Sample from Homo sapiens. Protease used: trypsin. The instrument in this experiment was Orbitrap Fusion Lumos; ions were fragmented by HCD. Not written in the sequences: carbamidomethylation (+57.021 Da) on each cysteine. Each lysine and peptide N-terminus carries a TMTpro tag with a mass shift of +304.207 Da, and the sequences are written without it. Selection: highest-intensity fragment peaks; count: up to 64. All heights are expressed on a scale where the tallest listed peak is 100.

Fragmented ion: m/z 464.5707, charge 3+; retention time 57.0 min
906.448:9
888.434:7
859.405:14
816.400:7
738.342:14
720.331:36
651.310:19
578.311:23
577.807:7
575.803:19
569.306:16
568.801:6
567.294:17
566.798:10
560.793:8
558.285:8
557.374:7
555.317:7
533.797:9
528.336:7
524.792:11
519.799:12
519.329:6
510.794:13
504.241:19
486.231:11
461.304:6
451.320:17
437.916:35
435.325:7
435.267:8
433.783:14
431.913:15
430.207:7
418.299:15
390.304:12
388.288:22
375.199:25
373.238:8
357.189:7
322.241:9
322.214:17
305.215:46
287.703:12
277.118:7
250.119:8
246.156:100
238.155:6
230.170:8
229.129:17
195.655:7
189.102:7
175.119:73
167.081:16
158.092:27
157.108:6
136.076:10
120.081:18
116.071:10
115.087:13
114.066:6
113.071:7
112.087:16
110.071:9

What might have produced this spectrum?
IRS[+79.9663]FEEAR
Confidence: 99%

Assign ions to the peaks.
mz,ion
246.156,y2
175.119,y1
305.215,cleaved tag
720.331,y6-H3PO4
158.092,y1-NH3
375.199,y3
651.310,y5
504.241,y4
120.081,immonium F
322.214,b3-H3PO4²⁺
229.129,y2-NH3
112.087,immonium R-NH3
418.299,b1
431.913,precursor-H3PO4³⁺
390.304,a1
287.703,b2²⁺
524.792,b6-H3PO4²⁺
486.231,y4-H2O
357.189,y3-H2O
277.118,FE internal
557.374,b2-NH3
157.108,y1-H2O

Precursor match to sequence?
The theoretical value, m/z 464.5716, yields a relative error of -2.0 ppm.

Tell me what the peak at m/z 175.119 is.
m/z 175.119 is labelled y1, which refers to the last residue (R), charge 1+.

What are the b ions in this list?
b1 and b2.

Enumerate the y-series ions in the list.
y1, y2, y3, y4 and y5.